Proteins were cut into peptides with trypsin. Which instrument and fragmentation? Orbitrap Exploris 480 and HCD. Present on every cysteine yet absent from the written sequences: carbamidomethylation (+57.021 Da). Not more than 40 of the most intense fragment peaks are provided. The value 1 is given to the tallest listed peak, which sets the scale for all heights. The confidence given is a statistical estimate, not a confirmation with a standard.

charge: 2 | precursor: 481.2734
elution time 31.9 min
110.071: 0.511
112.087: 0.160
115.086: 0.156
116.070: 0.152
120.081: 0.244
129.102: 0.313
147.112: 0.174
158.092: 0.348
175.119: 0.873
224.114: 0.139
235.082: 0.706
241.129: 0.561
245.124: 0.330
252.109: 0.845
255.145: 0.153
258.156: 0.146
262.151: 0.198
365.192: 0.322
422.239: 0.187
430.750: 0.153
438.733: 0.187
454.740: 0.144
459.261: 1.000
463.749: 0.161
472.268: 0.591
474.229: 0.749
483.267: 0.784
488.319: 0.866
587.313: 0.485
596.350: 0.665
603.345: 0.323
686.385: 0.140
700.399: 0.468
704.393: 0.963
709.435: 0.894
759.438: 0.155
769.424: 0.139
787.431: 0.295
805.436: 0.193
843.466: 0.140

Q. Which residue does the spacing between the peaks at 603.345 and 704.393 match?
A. The difference is 101.048, which corresponds to threonine (T), residue mass 101.048.

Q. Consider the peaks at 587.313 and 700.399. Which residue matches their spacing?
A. The residue matching the gap of 113.086 is leucine or isoleucine (L/I), residue mass 113.084.

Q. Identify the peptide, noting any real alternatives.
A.
1. TRTDLLSR: 99%

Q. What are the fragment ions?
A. 704.393: y(6), 175.119: y(1), 488.319: y(4), 474.229: b(4), 472.268: prec-H2O(2+), 241.129: b(2)-NH3, 587.313: b(5), 700.399: b(6), 158.092: y(1)-NH3, 245.124: y(2)-NH3, 603.345: y(5), 787.431: b(7), 262.151: y(2), 422.239: y(7)-NH3(2+), 112.087: imm. R-NH3, 759.438: a(7), 430.750: y(7)(2+), 258.156: b(2), 843.466: y(7)-NH3, 686.385: y(6)-H2O, 769.424: b(7)-H2O

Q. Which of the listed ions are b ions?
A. b2, b4, b5, b6 and b7.